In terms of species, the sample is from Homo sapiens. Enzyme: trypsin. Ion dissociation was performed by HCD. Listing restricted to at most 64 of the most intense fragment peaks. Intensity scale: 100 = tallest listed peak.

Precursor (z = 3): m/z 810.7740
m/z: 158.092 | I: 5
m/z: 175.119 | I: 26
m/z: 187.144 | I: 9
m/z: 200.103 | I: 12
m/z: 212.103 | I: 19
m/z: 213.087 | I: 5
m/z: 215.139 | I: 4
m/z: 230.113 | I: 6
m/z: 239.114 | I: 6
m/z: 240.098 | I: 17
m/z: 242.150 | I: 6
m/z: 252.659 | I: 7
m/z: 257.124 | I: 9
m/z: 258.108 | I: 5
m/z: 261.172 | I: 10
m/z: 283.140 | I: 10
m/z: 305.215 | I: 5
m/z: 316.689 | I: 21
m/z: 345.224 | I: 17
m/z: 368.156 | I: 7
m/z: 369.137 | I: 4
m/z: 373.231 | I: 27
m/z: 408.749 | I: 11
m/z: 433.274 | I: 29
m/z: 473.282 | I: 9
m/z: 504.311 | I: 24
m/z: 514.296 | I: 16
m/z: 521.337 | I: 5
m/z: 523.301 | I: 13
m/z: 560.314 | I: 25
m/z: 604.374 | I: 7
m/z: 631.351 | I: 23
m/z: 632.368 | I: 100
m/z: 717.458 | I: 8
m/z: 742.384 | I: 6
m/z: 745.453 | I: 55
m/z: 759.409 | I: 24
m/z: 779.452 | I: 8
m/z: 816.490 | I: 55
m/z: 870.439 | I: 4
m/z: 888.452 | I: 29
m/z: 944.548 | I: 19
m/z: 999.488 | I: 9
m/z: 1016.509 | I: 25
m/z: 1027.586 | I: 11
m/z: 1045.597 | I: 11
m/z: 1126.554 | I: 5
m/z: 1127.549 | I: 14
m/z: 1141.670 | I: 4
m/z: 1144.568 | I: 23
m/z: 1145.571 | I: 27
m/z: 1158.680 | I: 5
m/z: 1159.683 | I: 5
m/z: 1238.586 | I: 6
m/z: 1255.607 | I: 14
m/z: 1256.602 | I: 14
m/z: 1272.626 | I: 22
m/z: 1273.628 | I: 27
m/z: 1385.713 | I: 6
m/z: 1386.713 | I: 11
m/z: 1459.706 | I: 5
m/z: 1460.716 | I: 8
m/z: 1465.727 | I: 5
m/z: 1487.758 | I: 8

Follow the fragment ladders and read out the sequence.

Precursor record: m/z 810.7740 | charge 3+ | neutral mass 2429.300 Da.

With water plus a proton (19.018) as the starting point, the y ladder from the C-terminus reads:
y1 175.119: +156.101 = R
y3 345.224: +170.105 = a gap (could be A + V, or G + L/I, in either order)
y4 473.282: +128.058 = Q
y5 560.314: +87.032 = S
y6 631.351: +71.037 = A
y7 759.409: +128.058 = Q
y8 888.452: +129.043 = E
y9 1016.509: +128.057 = Q
y10 1144.568: +128.059 = Q
y11 1272.626: +128.058 = Q
y12 1385.713: +113.087 = L/I
Difference between MH+ and the last y ion: 1044.59 = residues left unassigned

b ladder (N-terminus first), start = proton (1.007):
b1 433.274: +432.267 = Q with the terminal +304.21
b2 504.311: +71.037 = A
b3 632.368: +128.057 = Q
b4 745.453: +113.085 = L/I
b5 816.490: +71.037 = A
b6 944.548: +128.058 = Q
b7 1045.597: +101.049 = T
b8 1158.680: +113.083 = L/I

Sequence with mass gaps: [TMTpro]-QAQLAQTLQQQEQASQ[gap 170.105]R. Read L as L or I.

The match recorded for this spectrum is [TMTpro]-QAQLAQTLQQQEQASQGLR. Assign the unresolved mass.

170.105 Da is GL, whose residues add up to 170.106.
Calculated mass 2429.295 Da; observed 2429.300 Da.

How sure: 0.99
Explained peaks:
  158.092 y1-17
  175.119 y1
  187.144 TL-28 internal
  200.103 AQ internal
  212.103 QT-18 internal
  215.139 TL internal
  230.113 QT internal
  240.098 QE-18 internal
  242.150 QL internal
  257.124 QQ internal
  258.108 QE internal
  305.215 cleaved tag
  345.224 y3
  433.274 b1
  473.282 y4
  504.311 b2
  560.314 y5
  604.374 a3
  631.351 y6
  632.368 b3
  717.458 a4
  742.384 y7-17
  745.453 b4
  759.409 y7
  816.490 b5
  870.439 y8-18
  888.452 y8
  944.548 b6
  999.488 y9-17
  1016.509 y9
  1027.586 b7-18
  1045.597 b7
  1126.554 y10-18
  1127.549 y10-17
  1144.568 y10
  1145.571 y10 M+1
  1158.680 b8
  1159.683 b8 M+1
  1255.607 y11-17
  1256.602 y11-17 M+1
  1272.626 y11
  1273.628 y11 M+1
  1385.713 y12